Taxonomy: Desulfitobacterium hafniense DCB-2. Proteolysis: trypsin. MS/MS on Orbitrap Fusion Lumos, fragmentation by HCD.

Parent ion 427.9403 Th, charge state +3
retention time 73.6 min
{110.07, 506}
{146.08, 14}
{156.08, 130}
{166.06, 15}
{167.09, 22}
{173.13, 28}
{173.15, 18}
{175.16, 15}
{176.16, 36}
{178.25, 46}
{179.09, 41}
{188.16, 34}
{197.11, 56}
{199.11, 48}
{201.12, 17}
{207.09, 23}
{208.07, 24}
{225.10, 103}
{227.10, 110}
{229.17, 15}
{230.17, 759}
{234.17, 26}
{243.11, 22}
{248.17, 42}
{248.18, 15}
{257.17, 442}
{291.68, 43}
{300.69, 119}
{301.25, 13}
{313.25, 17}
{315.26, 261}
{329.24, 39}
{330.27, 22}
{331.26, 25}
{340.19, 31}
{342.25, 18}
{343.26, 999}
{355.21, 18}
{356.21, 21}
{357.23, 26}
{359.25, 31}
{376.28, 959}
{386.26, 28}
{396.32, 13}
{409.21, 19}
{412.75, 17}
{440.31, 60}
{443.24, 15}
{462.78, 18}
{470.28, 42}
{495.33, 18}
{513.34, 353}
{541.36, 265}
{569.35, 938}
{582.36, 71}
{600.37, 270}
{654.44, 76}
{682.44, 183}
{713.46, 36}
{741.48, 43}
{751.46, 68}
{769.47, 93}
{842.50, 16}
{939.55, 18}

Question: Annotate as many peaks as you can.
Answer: 110.07 (imm H), 173.13 (int. LS-CO), 197.11 (int. SH-CO), 199.11 (int. PE-CO), 201.12 (int. LS), 207.09 (int. SH-H2O), 225.10 (int. SH), 227.10 (int. PE), 230.17 (tag ion), 257.17 (y2^2), 291.68 (y3-H2O^2), 300.69 (y3^2), 315.26 (a1), 340.19 (int. PEL), 343.26 (b1), 357.23 (y4^2), 359.25 (y1-NH3), 376.28 (y1), 412.75 (y5-H2O^2), 440.31 (b2), 470.28 (y6^2), 495.33 (y2-H2O), 513.34 (y2), 541.36 (a3), 569.35 (b3), 582.36 (y3-H2O), 600.37 (y3), 654.44 (a4), 682.44 (b4), 713.46 (y4), 741.48 (a5), 751.46 (b5-H2O), 769.47 (b5), 842.50 (y5), 939.55 (y6)

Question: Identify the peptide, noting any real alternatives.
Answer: {"(+229.16)-LPELSHK(+229.16)": "99%"}